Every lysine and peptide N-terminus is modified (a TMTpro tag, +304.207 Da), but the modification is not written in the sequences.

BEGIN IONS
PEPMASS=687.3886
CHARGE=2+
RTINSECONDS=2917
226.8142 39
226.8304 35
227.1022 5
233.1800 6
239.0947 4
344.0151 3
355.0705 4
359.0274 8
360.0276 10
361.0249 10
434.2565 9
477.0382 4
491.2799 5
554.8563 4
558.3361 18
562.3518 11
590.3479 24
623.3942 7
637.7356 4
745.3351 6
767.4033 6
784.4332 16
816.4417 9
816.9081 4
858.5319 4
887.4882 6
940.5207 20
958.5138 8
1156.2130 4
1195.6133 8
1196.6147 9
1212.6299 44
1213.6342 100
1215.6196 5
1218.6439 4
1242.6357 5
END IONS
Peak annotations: y5 (558.34); y7 (784.43); y9 (940.52); b1 (434.26); b2 (491.28); b3 (590.35); b5 (816.44); b6 (887.49); b7 (958.51); y7-NH3 (767.40); a3 (562.35)
Putative peptide: EGVPEAALQR (99%)
Modified residues: only the fixed ones
Elemental formula: C53[13C]7H101N15[15N]2O19
Mass error: -0.6 ppm
Matched intensity: 28%
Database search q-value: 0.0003
Protein: Murein L,D-transpeptidase catalytic domain family protein (Bd2940, Q6MJ45)
Neutral mass: 1372.763 Da
Residues the ladder does not order: P4-E5, L8-R10

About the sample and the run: organism=Bdellovibrio bacteriovorus HD100. Sample details: strain: HD100 and K-12 MG1655; material: cell pellet; genotype: wild type; medium: Ca/HEPES buffer. Proteins were proteolysed with trypsin. The spectra were recorded on Orbitrap Fusion Lumos.